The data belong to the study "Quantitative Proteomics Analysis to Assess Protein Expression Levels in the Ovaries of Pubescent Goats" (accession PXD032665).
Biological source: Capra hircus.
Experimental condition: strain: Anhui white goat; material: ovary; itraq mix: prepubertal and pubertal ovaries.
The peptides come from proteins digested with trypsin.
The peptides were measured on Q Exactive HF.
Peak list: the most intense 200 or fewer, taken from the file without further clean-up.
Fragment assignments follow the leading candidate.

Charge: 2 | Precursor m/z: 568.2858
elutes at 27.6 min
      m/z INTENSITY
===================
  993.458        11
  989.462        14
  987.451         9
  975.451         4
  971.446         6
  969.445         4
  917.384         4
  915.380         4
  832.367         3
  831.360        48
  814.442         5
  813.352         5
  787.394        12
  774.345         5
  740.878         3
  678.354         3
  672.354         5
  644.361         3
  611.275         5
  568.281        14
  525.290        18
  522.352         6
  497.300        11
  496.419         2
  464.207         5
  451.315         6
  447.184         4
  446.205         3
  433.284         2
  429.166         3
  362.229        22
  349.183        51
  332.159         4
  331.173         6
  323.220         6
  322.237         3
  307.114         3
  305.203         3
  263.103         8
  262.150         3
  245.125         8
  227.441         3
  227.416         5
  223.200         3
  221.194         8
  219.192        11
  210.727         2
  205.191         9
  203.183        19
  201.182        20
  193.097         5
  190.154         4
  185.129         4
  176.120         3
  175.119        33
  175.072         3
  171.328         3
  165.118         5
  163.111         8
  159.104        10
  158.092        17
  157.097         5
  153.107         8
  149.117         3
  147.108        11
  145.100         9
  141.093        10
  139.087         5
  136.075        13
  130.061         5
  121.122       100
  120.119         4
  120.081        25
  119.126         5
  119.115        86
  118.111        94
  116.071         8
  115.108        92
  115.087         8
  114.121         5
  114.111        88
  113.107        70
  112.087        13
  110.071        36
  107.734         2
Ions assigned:
112.087	imm R-NH3
113.107	reporter ion
114.111	reporter ion
114.121	reporter ion
115.108	reporter ion
118.111	reporter ion
119.115	reporter ion
120.119	reporter ion
121.122	reporter ion
136.075	imm Y
158.092	y1-NH3
175.119	y1
245.125	y2-NH3
262.150	y2
331.173	y3-H2O
332.159	y3-NH3
349.183	y3
362.229	b1
446.205	y4-H2O
447.184	y4-NH3
464.207	y4
497.300	a2
525.290	b2
611.275	y5
644.361	a3
672.354	b3
774.345	y6
787.394	b4
Shortlist:
1. [iTRAQ8plex]-GYFDSSR: very strong
Modifications: an iTRAQ 8-plex tag on the N-terminus; Calculated mass: 1134.5612 Da; Mass error: -3.7 ppm; Intensity explained: 64%; Bond coverage: 6 of 6; Precursor neutral mass: 1134.557 Da